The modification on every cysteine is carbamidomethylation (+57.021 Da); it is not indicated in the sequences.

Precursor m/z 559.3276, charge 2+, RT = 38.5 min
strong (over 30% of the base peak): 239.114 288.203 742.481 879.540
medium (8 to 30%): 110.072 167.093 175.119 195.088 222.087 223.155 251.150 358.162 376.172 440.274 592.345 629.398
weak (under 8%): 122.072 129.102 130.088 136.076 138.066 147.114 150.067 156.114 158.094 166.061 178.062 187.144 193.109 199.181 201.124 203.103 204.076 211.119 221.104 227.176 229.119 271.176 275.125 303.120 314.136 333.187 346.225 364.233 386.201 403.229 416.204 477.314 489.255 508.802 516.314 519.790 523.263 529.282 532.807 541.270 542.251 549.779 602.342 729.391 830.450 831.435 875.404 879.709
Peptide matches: {"THHILIDLR": "99%"}
PTMs: none
Elemental formula: C50H84N16O13
Monoisotopic mass: 1116.6404 Da
Error: +0.2 ppm
Intensity explained: 78%
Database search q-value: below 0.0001
Protein match: Tumor-associated calcium signal transducer 2 (TACSTD2, P09758)
Residues: 151-159
Species: Homo sapiens
Neutral mass: 1116.641 Da
Fragment ions: Imm-H (110.07), y1-NH3 (158.09), y1 (175.12), internal IL-CO (199.18), internal ID-CO (201.12), a2 (211.12), b2-H2O (221.10), internal HI-CO (223.16), internal IL (227.18), internal ID (229.12), b2 (239.11), internal HI (251.15), y2-NH3 (271.18), internal HH (275.13), y2 (288.20), b3-H2O (358.16), internal HIL (364.23), b3 (376.17), y3-NH3 (386.20), y3 (403.23), y7^2 (440.27), internal HILI (477.31), b4 (489.26), y8^2 (508.80), y4 (516.31), b5 (602.34), y5 (629.40), y6 (742.48), b7 (830.45), y7 (879.54)

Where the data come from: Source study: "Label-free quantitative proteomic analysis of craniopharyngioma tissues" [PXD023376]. Source species: Homo sapiens. Digest: trypsin. The measurements used Q Exactive Plus as the mass spectrometer and HCD for fragmentation.